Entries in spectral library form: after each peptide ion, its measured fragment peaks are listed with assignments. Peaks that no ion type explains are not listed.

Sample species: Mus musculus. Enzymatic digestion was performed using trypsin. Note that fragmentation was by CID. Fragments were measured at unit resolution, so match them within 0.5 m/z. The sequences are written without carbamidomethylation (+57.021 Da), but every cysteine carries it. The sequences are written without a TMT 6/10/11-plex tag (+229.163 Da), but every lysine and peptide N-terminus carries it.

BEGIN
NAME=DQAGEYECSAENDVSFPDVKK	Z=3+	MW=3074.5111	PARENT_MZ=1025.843
M/Z	Abund [%]	annotation
345.32	8	b_1
376.34	10	y_1
417.03	60	y_3²⁺
473.21	9	b_2
523.06	46	y_5²⁺
544.26	13	b_3
596.53	20	y_6²⁺
601.27	10	b_4
640.04	34	y_7²⁺
689.63	100	y_8²⁺
730.32	48	b_5
731.43	13	b_5 iso1
733.47	15	y_2
734.59	7	y_2 iso1
747.20	8	y_9²⁺
804.21	23	y_10²⁺
832.59	20	y_3
841.01	6	b_13-H2O²⁺
849.70	7	b_13²⁺
868.80	11	y_11²⁺ or y_19³⁺
890.81	8	b_14-H2O²⁺ or b_14-NH3²⁺
893.40	33	b_6
894.36	10	b_6 iso1
904.15	8	y_12²⁺
947.62	19	y_4
994.43	7	a_7
1020.05	7	prec-H2O³⁺
1044.70	90	y_5
1045.76	39	y_5 iso1
1092.21	11	y_15²⁺
1173.91	16	y_16²⁺
1182.46	19	b_8
1183.57	10	b_8 iso1
1191.72	18	y_6
1192.78	9	y_6 iso1
1267.11	15	y_18²⁺
1269.50	13	b_9
1270.51	8	b_9 iso1
1278.78	34	y_7
1279.86	27	y_7 iso1
1302.46	7	y_19²⁺
1340.57	14	b_10
1341.57	10	b_10 iso1
1351.11	22	b_20²⁺
1357.63	10	y_20-NH3²⁺ or y_20-H2O²⁺
1469.62	17	b_11
1470.63	12	b_11 iso1
1698.65	30	b_13
1699.67	25	b_13 iso1
END
Posterior probability: 99%

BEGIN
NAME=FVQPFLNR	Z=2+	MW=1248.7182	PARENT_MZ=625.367
M/Z	Abund [%]	annotation
272.10	6	y_2-NH3
349.17	9	a_1
377.25	30	b_1
476.31	33	b_2
604.33	94	b_3
616.74	100	prec-H2O²⁺
629.34	5	y_5-NH3
646.41	49	y_5
757.30	7	y_6-NH3
774.29	24	y_6
873.39	51	y_7
961.56	25	b_6
1075.68	23	b_7
END
Posterior probability: 99%

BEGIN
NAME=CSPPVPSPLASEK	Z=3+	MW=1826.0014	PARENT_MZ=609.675
M/Z	Abund [%]	annotation
376.24	34	y_1
437.28	27	y_6²⁺
505.20	9	y_2
529.28	100	y_8²⁺
582.93	27	b_9²⁺
592.12	39	y_3
593.30	7	y_3 iso1
603.66	65	prec-H2O³⁺
618.27	36	b_10²⁺
661.67	12	b_11²⁺
770.23	84	b_5
771.19	11	b_5 iso1
954.39	18	b_7
1057.39	5	y_8
END
Posterior probability: 99%